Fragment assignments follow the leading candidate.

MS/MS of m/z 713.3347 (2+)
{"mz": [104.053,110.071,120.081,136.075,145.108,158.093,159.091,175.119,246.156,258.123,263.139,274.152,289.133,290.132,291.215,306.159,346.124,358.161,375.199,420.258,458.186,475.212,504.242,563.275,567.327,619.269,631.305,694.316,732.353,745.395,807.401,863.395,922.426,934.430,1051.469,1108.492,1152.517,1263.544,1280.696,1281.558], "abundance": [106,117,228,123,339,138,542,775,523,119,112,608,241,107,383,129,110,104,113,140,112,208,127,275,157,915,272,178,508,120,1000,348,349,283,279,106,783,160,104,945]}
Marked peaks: y1 +R (175.119); y2 +M (306.159); y4 +AW (563.275); y5 +M (694.316); y6 +L (807.401); y7 +D (922.426); y8 +E (1051.469); y9 +T (1152.517); b1 +[+144.1021]-E (274.152); b2 +T (375.199); b3 +E (504.242); b4 +D (619.269); b5 +L (732.353); b6 +M (863.395); b7 +A (934.430); y1-17 (158.093); y2-17 (289.133); y3-17 (475.212); a1 (246.156); internal AW (258.123); internal TED (346.124); internal EDL (358.161); Imm-M (104.053); Imm-W (159.091); cleaved tag (145.108)
Sequence: [+144.1021]-ETEDLMAWMR (0.99)
Chemical formula: C58[13C]3H96N15[15N]O19S2 | Calculated monoisotopic mass: 1424.6550 Da | Precursor error: -0.1 ppm | Matched intensity: 74% | Cleavages seen: 9 of 9

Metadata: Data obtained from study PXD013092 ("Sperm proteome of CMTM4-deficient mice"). Species sampled: Mus musculus. The sample: material: sperm; itraq mix: Cmtm4 knockout and wild type. Digestion enzyme: trypsin. Spectra from Q Exactive.